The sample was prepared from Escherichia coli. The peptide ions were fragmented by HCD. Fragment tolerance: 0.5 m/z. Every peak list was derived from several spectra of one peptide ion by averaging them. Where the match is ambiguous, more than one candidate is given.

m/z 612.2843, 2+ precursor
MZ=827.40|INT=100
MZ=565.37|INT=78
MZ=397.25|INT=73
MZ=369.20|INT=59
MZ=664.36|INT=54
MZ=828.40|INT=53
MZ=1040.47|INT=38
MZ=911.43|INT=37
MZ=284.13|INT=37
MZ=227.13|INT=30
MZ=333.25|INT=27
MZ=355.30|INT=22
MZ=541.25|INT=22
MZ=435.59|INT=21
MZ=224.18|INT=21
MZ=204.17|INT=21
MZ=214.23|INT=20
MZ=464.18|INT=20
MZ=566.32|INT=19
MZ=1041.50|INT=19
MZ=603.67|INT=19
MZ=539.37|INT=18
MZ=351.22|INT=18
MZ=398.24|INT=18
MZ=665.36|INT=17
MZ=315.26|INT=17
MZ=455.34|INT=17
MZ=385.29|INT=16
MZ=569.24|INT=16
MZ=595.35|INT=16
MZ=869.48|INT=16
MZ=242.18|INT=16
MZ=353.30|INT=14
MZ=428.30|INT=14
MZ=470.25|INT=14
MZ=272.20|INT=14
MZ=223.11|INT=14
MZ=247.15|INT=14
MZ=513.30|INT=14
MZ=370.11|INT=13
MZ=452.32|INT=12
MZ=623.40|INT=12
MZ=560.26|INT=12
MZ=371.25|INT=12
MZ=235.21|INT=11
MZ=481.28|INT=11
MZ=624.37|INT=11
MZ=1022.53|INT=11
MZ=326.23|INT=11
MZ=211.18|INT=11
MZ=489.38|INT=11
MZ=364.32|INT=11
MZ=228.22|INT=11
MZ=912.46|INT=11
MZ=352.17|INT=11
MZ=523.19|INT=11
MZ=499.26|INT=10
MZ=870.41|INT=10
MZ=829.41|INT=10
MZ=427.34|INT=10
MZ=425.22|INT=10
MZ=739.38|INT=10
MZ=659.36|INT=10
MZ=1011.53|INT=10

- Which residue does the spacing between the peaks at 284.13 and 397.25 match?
  The spacing comes out at 113.12. That corresponds to leucine or isoleucine (L/I), residue mass 113.08.

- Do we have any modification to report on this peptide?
  Yes. Present: cyclisation to pyroglutamate on E1.

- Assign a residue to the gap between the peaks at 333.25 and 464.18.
  The step is 130.93; methionine (M) has residue mass 131.04 and matches it.

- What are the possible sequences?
  E[-18.0106]DGIYVTMEGK, probability 0.99

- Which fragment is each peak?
  204.17 [y2], 333.25 [y3], 464.18 [y4], 565.37 [y5], 664.36 [y6], 827.40 [y7], 499.26 [y9++], 227.13 [b2], 284.13 [b3], 397.25 [b4], 560.26 [b5], 659.36 [b6], 369.20 [a4], 398.24 [b4 13C], 566.32 [y5 13C], 665.36 [y6 13C], 828.40 [y7 13C]

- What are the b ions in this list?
  b2, b3, b4, b5 and b6.

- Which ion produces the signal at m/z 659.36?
  Identity of m/z 659.36: b6 - the first 6 residues (EDGIYV), charge 1+.

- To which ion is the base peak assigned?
  The ion observed at m/z 827.40 is y7. It represents the last 7 residues (YVTMEGK), charge 1+.